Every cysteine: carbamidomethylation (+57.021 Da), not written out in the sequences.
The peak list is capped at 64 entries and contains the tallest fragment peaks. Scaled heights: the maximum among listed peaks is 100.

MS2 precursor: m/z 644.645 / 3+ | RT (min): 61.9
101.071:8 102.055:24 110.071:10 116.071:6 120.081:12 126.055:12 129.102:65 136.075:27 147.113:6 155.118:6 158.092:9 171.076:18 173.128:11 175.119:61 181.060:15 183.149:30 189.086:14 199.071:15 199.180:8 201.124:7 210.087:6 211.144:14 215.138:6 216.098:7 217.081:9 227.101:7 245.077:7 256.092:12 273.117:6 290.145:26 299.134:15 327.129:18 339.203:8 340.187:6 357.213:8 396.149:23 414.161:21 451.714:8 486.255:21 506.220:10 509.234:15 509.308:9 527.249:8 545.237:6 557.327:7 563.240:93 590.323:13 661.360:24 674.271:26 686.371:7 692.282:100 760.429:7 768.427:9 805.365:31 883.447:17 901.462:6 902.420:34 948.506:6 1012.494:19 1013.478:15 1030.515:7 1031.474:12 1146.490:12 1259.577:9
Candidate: ESGASIKIDEPLEGSEDR
Conf.: almost certain
Mods: none
Calculated mass: 1930.9120 Da
Backbone bonds with an ion: 11 of 17
Neutral mass: 1930.913 Da
Stretches of unproven order: E1-S2, G3-K7, S15-E16
Peak labels: [(175.119, "y1"), (290.145, "y2"), (506.220, "y4"), (563.240, "y5"), (692.282, "y6"), (805.365, "y7"), (902.420, "y8"), (451.714, "y8++"), (1146.490, "y10"), (1259.577, "y11"), (217.081, "b2"), (901.462, "b9"), (158.092, "y1-NH3"), (273.117, "y2-NH3"), (545.237, "y5-H2O"), (674.271, "y6-H2O"), (199.071, "b2-H2O"), (256.092, "b3-H2O"), (327.129, "b4-H2O"), (414.161, "b5-H2O"), (527.249, "b6-H2O"), (768.427, "b8-H2O"), (883.447, "b9-H2O"), (1012.494, "b10-H2O"), (1013.478, "b10-NH3"), (102.055, "a1"), (189.086, "a2"), (173.128, "SI-CO internal"), (183.149, "PL-CO internal"), (201.124, "SI internal"), (211.144, "PL internal"), (216.098, "SGA internal"), (227.101, "EP internal"), (245.077, "DE internal"), (340.187, "EPL internal"), (357.213, "KID internal"), (486.255, "KIDE internal")]

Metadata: Source species: Homo sapiens. The fragments were produced by HCD.